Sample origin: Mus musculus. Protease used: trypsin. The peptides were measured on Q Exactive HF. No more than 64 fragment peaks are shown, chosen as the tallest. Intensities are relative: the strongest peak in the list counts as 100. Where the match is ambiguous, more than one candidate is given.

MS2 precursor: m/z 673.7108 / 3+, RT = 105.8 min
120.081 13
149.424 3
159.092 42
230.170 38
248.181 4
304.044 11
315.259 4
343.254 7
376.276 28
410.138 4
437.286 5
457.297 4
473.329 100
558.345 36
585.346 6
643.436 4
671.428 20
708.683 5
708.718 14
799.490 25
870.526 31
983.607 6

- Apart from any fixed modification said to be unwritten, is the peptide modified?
  Yes, this peptide carries a TMT 6/10/11-plex tag on the N-terminus and a TMT 6/10/11-plex tag on K13.

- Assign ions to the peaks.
  473.329 is y2, 159.092 is immonium W, 230.170 is intact tag, 558.345 is b3, 870.526 is b6, 376.276 is y1, 799.490 is b5, 671.428 is b4, 343.254 is b1, 983.607 is b7, 457.297 is b2, 315.259 is a1, 643.436 is a4

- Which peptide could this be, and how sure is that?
  - (tmt)-INTLQAIWMMDPK(tmt), probability 99%

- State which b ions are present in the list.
  b1, b2, b3, b4, b5, b6 and b7.

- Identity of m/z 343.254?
  At m/z 343.254: b1, corresponding to the first residue (I), charge 1+.